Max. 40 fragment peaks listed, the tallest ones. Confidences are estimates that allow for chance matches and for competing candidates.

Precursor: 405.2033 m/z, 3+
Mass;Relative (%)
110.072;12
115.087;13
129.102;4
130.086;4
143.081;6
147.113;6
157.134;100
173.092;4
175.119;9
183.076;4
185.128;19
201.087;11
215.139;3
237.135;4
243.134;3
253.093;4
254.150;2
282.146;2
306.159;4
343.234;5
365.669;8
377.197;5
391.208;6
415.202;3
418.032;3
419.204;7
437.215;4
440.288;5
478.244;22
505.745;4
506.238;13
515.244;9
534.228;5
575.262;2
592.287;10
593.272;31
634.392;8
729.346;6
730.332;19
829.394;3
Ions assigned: y1 +R (175.119); y2 +M (306.159); y3 +A (377.197); y4 +T (478.244); y5 +N[+0.9840] (593.272); y6 +H (730.332); y6++ (365.669); y7 +V (829.394); y7++ (415.202); y9++ +EA (515.244); b2 +AI (185.128); b8++ (419.204); y5-H2O (575.262); y9-H2O++ (506.238); a2 (157.134); internal-TA (173.092); internal-EA-H2O (183.076); internal-EA (201.087); internal-IE-CO (215.139); internal-VH (237.135); internal-IE (243.134); internal-HN[+0.9840] (253.093); internal-EAVH (437.215); Imm-H (110.072)
Putative IDs: {"AIEAVHN[+0.9840]TAMR": "99%"}
Mods: deamidation on N7
Cleavages seen: 8 of 10
From protein: NCK-interacting protein with SH3 domain (NCKIPSD, Q9NZQ3)
Protein positions: 70-80
Organism: Homo sapiens
Observed mass: 1212.588 Da
Order not shown by the fragments: A1-I2, E3-A4

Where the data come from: The sample is from Homo sapiens. Enzyme used for proteolysis: trypsin. The technique used to fragment the peptides was HCD.